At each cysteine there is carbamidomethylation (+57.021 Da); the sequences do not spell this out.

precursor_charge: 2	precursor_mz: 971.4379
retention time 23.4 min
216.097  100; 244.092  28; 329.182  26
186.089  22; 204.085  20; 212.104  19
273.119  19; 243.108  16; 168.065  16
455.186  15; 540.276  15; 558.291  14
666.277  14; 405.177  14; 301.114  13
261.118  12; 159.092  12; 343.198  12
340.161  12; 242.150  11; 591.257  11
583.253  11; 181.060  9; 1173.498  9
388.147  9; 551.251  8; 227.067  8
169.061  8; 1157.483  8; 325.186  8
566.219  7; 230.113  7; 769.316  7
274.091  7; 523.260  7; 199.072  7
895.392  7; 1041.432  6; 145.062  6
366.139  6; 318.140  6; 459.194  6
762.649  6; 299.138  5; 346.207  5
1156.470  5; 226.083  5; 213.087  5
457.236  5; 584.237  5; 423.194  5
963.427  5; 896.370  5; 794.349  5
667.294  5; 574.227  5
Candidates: {"SQIQTPNPNQDQWSGQN": "high, 99%"}
Formula: C80H120N26O31
Monoisotopic mass: 1940.8613 Da
Share of listed intensity explained: 67%
Backbone bonds with an ion: 9 of 16
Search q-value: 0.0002
Protein match: Semenogelin-2 (SEMG2, Q02383)
Protein's organism: Homo sapiens
Measured neutral mass: 1940.861 Da
Cleavage: one end was not made by the enzyme
Assignments: 261.118 y2 +QN, 318.140 y3 +G, 405.177 y4 +S, 591.257 y5 +W, 1173.498 y10, 216.097 b2 +SQ, 329.182 b3 +I, 457.236 b4 +Q, 558.291 b5 +T, 243.108 y2-H2O, 244.092 y2-NH3, 301.114 y3-NH3, 388.147 y4-NH3, 574.227 y5-NH3, 1156.470 y10-NH3, 199.072 b2-NH3, 540.276 b5-H2O, 145.062 internal-SG, 186.089 internal-GQ, 212.104 internal-PN, 230.113 internal-QT, 242.150 internal-QI, 273.119 internal-SGQ, 325.186 internal-IQT-H2O, 340.161 internal-PNQ, 343.198 internal-IQT, 455.186 internal-PNQD, 159.092 imm W

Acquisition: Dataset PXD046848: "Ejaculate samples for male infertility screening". Origin (species): Homo sapiens. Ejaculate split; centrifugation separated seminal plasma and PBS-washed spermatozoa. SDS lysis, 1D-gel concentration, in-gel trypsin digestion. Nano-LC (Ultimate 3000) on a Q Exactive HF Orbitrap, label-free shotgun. Protease used: trypsin. Mass spectrometer: Q Exactive HF.